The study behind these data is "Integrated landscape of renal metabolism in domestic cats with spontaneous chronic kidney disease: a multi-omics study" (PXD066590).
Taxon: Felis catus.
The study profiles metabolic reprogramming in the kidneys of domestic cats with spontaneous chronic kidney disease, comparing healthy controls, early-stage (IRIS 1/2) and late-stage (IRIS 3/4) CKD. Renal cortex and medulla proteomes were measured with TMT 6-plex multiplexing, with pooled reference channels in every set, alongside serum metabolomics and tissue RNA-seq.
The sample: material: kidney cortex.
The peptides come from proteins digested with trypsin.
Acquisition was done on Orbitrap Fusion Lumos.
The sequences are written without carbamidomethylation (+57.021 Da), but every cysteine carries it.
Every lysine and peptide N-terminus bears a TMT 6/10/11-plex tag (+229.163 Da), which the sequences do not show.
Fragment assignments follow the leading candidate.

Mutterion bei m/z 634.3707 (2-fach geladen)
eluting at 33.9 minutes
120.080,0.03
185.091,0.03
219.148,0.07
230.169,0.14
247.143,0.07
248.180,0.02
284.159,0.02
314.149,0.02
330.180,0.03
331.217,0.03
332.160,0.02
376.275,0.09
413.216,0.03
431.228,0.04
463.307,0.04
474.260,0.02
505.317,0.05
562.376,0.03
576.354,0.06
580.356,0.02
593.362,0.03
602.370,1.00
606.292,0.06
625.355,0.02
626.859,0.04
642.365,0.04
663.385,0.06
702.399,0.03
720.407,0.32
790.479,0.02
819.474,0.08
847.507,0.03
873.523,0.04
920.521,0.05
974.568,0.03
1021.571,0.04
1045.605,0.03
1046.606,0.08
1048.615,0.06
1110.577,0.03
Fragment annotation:
mz,ion
376.28,y1 +K
463.31,y2 +S
562.38,y3 +V
790.48,y5 +VE
331.22,b1 +T
873.52,y6-CH4SO
642.37,b4-CH4SO
602.37,parent-CH4SO^2
230.17,cleaved tag
Shortlist: {"TM[Oxidation]VEVSK": "90%"}
Mods: oxidation on M2
Formula: C49[13C]8H100N10[15N]2O17S
Share of listed intensity explained: 49%
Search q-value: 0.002
Source protein: Tetratricopeptide repeat protein 38 (TTC38, A0ABI8A2Z4)
Protein positions: 69-75
Taxon: Felis catus
Observed mass: 1266.727 Da
Order not shown by the fragments: V3-E4